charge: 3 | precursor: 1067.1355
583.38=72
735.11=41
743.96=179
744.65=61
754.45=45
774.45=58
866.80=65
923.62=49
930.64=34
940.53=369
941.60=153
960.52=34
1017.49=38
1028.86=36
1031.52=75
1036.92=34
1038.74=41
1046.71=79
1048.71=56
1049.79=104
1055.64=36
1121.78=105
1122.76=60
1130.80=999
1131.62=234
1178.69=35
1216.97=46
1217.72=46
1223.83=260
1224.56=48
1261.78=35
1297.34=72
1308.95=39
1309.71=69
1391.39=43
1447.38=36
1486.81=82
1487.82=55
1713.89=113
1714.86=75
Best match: FQAPYFWPSNC[Carbamidomethyl]WEPENTDYAIYLC[Carbamidomethyl]K
Estimated confidence: 0.90
Modified residues: carbamidomethylation on C11 and carbamidomethylation on C24
Molecular formula: C150H199N33O42S2
Calculated monoisotopic mass: 3198.3892 Da
Precursor error: -1.4 ppm
Intensity explained: 68%
Taxon: Mus musculus
Measured neutral mass: 3198.385 Da
Ions assigned:
m/z 583.38: y4
m/z 735.11: y12-H2O++
m/z 743.96: y12++
m/z 754.45: b6
m/z 923.62: b7-NH3
m/z 930.64: y7
m/z 940.53: b7
m/z 941.60: b7 13C
m/z 1038.74: y16++
m/z 1121.78: y18-H2O++
m/z 1130.80: y18++
m/z 1223.83: y19++
m/z 1297.34: y20++
m/z 1447.38: b23++
m/z 1486.81: y12
m/z 1487.82: y12 13C
m/z 1713.89: b13
m/z 1714.86: b13 13C

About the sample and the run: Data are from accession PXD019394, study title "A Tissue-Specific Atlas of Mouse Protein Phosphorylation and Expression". Species sampled: Mus musculus. Tissue protein extracts separated by SDS-PAGE (65 µg), gel slices digested in-gel with trypsin; phosphopeptides enriched by SCX fractionation and IMAC; LC-MS/MS on LTQ-Velos-Orbitrap. Sample conditions: run type: fraction series; material: brain; extract: whole proteome, in-gel tryptic digest; fraction: 7. The protein sample was treated with trypsin for digestion. The fragmentation method was CID. Fragment masses are of low resolution, good to about 0.5 m/z.